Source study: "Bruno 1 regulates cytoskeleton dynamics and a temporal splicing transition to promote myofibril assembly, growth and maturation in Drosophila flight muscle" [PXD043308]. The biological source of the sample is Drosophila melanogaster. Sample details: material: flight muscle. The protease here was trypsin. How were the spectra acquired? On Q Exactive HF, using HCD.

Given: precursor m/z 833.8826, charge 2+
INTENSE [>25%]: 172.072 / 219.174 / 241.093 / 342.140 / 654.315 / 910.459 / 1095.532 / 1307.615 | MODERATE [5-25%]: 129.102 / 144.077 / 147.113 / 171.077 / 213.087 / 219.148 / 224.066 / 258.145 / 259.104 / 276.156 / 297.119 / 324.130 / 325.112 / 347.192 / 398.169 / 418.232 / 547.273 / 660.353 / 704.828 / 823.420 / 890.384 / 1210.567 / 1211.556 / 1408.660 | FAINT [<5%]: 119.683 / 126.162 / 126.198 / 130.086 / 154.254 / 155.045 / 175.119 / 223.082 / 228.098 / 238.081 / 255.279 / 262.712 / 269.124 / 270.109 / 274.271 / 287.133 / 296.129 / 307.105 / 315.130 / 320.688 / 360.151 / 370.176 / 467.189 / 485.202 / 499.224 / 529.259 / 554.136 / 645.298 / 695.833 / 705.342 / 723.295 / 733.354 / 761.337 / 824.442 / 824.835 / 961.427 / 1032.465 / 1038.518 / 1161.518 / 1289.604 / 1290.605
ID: NGSTPDGQSYLEAAEK, near certain
Modified residues: none | Chemical formula: C69H107N19O29 | Calculated monoisotopic mass: 1665.7482 Da | Precursor error: +1.5 ppm | Matched intensity: 72% | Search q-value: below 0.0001 | From protein: RE44624p (BcDNA:RE44624, Q8MYY7) | Protein's organism: Drosophila melanogaster | Residues whose order the peaks leave open: N1-G2
Matched peaks:
129.102 → y1-H2O+
130.086 → y1-NH3+
144.077 → a2+
147.113 → y1+
155.045 → b2-NH3+
172.072 → b2+
213.087 → int. PD
241.093 → b3-H2O+
258.145 → y2-H2O+
259.104 → b3+
270.109 → int. PDG
276.156 → y2+
342.140 → b4-H2O+
347.192 → y3+
360.151 → b4+
398.169 → int. PDGQ
418.232 → y4+
485.202 → int. PDGQS
529.259 → y5-H2O+
547.273 → y5+
645.298 → y12-H2O++
654.315 → y12++
660.353 → y6+
695.833 → y13-H2O++
704.828 → y13++
823.420 → y7+
910.459 → y8+
1038.518 → y9+
1095.532 → y10+
1210.567 → y11+
1289.604 → y12-H2O+
1290.605 → y12-H2O+ iso1
1307.615 → y12+
1408.660 → y13+